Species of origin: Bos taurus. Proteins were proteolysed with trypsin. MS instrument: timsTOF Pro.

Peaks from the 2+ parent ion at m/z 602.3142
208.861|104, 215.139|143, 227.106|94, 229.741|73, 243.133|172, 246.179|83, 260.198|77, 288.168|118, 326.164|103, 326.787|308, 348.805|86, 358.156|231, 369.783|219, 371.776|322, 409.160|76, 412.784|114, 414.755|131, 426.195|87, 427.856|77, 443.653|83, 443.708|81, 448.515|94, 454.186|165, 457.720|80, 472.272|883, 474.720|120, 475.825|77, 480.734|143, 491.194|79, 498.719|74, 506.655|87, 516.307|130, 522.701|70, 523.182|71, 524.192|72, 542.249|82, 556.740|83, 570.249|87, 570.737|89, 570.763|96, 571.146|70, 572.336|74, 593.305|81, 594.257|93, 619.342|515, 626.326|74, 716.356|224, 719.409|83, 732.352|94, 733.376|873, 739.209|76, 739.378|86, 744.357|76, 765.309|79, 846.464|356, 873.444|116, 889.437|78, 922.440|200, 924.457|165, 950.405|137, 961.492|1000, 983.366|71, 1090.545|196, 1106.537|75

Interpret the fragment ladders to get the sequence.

Precursor record: m/z 602.3142 | charge 2+ | neutral mass 1202.614 Da.

Start at 19.018 (water plus a proton) and follow the y series from the C-terminus:
y2 246.179: +227.161 = a mass that would fit K + V
y4 472.272: +226.093 = a mass that would fit E + P
y5 619.342: +147.070 = F
y6 733.376: +114.034 = N
y7 846.464: +113.088 = L/I
y8 961.492: +115.028 = D
y9 1090.545: +129.053 = E
How far from the last y ion to MH+? 113.08 = L/I

b series, N-terminal end first, starting from the mass of a proton (1.007):
b2 243.133: +242.126 = a mass that would fit E + L/I, or K + N
b3 358.156: +115.023 = D
b ion 732.352: +374.196 = a gap of unknown composition

Reading, N- to C-terminus: LEDLNF<gap 226.093><gap 227.161> (unresolved stretches are given as masses). L is written for L/I.

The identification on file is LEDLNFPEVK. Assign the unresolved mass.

- PE: calculated 226.095, observed 226.093
- VK: calculated 227.163, observed 227.161
Its calculated mass is 1202.618 Da, and the precursor gives 1202.614.

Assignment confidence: 99%
Peak annotations: y2+ 246.179 | y4+ 472.272 | y5+ 619.342 | y6+ 733.376 | y7+ 846.464 | y8+ 961.492 | y9+ 1090.545 | b2+ 243.133 | b3+ 358.156 | b6+ 732.352 | y6-NH3+ 716.356 | a2+ 215.139 | parent-H2O++ 593.305